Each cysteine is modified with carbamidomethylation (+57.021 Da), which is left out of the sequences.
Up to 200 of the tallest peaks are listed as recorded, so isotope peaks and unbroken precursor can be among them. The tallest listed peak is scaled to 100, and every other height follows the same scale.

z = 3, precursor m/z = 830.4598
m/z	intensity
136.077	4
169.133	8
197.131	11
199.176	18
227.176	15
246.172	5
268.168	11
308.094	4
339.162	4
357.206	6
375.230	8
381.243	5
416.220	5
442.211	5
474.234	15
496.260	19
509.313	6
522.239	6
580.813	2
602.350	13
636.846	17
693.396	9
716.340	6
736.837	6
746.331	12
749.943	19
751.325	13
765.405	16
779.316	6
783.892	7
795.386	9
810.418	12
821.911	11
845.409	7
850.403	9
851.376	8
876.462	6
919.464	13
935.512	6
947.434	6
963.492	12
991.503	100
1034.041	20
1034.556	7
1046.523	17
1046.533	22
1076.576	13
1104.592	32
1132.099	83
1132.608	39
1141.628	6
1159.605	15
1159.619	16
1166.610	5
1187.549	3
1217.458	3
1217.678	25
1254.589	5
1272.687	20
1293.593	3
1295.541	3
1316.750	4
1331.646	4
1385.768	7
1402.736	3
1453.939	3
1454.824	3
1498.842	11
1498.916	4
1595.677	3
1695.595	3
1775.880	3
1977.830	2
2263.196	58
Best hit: LIPVALQEGDHVLLPEYGGLEVK
Estimated confidence: 90%
Next best: none close
Mods: none
Chemical formula: C115H185N27O34
Calculated mass: 2488.3577 Da
Bond coverage: 9 of 22
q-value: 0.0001
Measured neutral mass: 2488.358 Da
Order not fixed by the main ion series: P3-V4, A5-H11, P15-E16, G18-L20, E21-K23
Annotated peaks: 136.08 imm(Y), 199.18 a_2, 227.18 b_2, 268.17 int(PVA), 375.23 y_3, 496.26 y_9^2, 602.35 y_6, 636.85 b_12^2, 693.40 b_13^2, 749.94 b_14^2, 765.41 y_7, 876.46 y_8-H2O, 935.51 b_17-H2O^2, 991.50 y_9, 1034.04 y_19^2, 1104.59 y_10, 1132.10 y_21^2, 1132.61 y_21^2+i, 1217.68 y_11, 1272.69 b_12, 1316.75 y_12, 1385.77 b_13, 1498.84 b_14, 2263.20 y_21

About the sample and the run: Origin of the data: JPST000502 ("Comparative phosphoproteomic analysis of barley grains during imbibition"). Recorded for this sample: organism: Hordeum vulgare; strain: Golden Promise; material: embryo; extract: phosphopeptide enrichment (HAMMOC, titania). Digestion: trypsin. Measured on TripleTOF 5600.